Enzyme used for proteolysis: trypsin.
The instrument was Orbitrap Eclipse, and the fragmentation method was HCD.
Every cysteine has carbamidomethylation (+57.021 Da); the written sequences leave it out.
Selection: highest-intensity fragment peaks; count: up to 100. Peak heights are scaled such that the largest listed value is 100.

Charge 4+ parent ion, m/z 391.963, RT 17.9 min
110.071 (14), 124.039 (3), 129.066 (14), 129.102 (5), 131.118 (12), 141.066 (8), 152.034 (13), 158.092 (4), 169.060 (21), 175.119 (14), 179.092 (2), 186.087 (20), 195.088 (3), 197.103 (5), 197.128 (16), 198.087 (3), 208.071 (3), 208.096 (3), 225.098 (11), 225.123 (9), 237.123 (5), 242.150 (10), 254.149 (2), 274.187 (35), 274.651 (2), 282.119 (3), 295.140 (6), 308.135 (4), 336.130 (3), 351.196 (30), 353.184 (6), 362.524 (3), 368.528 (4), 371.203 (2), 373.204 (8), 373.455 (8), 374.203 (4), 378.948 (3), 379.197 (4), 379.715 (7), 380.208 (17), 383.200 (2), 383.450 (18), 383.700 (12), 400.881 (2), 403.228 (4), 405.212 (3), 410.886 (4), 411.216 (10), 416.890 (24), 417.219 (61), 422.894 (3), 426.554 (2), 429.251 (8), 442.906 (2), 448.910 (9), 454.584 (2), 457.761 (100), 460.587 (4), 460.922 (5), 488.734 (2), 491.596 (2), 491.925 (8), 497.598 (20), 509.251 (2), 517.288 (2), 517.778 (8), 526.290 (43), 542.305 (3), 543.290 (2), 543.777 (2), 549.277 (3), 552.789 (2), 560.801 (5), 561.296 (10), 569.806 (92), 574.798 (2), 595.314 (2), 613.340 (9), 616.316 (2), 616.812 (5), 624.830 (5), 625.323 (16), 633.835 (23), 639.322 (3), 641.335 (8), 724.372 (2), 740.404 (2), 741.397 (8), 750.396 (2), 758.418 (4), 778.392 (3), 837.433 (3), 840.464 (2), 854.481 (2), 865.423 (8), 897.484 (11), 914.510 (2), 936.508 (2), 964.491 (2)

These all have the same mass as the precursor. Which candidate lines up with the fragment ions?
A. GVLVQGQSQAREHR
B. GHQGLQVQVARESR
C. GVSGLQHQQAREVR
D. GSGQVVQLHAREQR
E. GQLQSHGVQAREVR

E
Matched ions (b and y): 2 for A, 2 for B, 5 for C, 1 for D and 15 for E.

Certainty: very high, 99%
Annotated peaks: y8^2 = 457.761, y10^2 = 569.806, y9^2 = 526.290, y2 = 274.187, y9^3 = 351.196, y11^2 = 633.835, b2-NH3 = 169.060, b2 = 186.087, y10^3 = 380.208, y11-NH3^2 = 625.323, immonium H = 110.071, y1 = 175.119, SH internal = 225.098, y8-NH3 = 897.484, y10-NH3^2 = 561.296, QL internal = 242.150, y5-NH3 = 613.340, y6-NH3 = 741.397, y7^2 = 429.251, y9-NH3^2 = 517.778, y6^2 = 379.715, y12^3+i = 460.922, y10-H2O^2 = 560.801, SH-CO internal = 197.103, y11-H2O^2 = 624.830, y12^3 = 460.587, y3 = 403.228, a2 = 158.092, HG internal = 195.088, y4-NH3 = 542.305, y11^3 = 422.894, SHG internal = 282.119, y8 = 914.510, y7-NH3 = 840.464, y6-NH3^2 = 371.203, y9-H2O^2 = 517.288